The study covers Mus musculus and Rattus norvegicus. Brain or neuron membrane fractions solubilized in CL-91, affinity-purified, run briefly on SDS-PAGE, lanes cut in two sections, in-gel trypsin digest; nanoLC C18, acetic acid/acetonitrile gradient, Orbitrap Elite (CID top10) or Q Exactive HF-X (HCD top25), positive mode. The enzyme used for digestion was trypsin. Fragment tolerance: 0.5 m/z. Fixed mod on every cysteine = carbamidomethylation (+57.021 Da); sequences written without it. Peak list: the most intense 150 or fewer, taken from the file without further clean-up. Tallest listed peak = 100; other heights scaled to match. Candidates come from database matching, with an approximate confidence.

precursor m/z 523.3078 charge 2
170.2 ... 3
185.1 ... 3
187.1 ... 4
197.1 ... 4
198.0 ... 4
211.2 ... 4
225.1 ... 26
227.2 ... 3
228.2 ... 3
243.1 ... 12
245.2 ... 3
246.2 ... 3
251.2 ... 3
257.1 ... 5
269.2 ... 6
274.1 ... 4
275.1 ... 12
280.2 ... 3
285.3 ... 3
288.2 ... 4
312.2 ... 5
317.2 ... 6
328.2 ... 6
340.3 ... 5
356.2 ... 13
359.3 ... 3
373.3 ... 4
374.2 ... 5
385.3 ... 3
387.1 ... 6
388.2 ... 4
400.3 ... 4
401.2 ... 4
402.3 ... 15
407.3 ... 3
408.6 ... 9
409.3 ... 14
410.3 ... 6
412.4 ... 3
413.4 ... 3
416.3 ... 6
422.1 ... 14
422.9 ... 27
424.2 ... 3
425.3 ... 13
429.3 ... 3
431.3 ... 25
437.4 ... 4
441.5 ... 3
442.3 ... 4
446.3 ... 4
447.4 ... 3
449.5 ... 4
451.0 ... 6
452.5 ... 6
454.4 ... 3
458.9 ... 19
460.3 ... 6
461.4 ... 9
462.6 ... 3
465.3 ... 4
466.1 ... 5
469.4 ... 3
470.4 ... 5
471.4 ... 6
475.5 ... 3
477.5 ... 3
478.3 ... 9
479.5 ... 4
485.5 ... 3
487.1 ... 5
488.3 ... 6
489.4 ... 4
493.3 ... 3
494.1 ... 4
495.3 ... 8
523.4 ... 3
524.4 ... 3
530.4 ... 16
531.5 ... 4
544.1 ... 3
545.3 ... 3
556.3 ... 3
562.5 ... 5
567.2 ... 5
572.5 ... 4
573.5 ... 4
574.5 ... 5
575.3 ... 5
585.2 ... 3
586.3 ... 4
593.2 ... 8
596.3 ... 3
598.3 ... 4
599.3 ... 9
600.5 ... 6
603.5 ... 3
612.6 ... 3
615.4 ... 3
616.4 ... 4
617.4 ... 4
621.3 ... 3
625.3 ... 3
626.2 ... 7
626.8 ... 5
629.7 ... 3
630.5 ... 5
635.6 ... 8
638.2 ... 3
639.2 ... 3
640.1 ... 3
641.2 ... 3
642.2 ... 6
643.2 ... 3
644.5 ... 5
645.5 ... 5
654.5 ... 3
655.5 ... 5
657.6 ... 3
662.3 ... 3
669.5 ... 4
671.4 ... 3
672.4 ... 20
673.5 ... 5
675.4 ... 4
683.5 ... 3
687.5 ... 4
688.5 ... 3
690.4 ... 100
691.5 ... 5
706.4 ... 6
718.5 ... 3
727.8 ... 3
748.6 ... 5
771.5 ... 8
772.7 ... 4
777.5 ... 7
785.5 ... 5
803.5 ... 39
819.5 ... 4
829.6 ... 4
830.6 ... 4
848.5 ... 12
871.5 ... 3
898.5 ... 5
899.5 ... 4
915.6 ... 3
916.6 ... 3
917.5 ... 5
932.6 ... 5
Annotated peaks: 275.1: y2 | 374.2: y3 | 431.3: y4 | 530.4: y5 | 690.4: y6 | 803.5: y7 | 402.3: y7^2+ | 458.9: y8^2+ | 243.1: b2 | 356.2: b3 | 615.4: b5 | 672.4: b6 | 771.5: b7 | 225.1: b2-H2O | 328.2: a3 | 531.5: y5 M+1 | 673.5: b6 M+1 | 691.5: y6 M+1 | 772.7: b7 M+1
Ranking:
* (+42.01)-SLLCVGVKK [secure]
PTMs: acetylation on the N-terminus; Explained intensity: 35%; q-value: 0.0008; Observed mass: 1044.601 Da; Order not fixed by the main ion series: none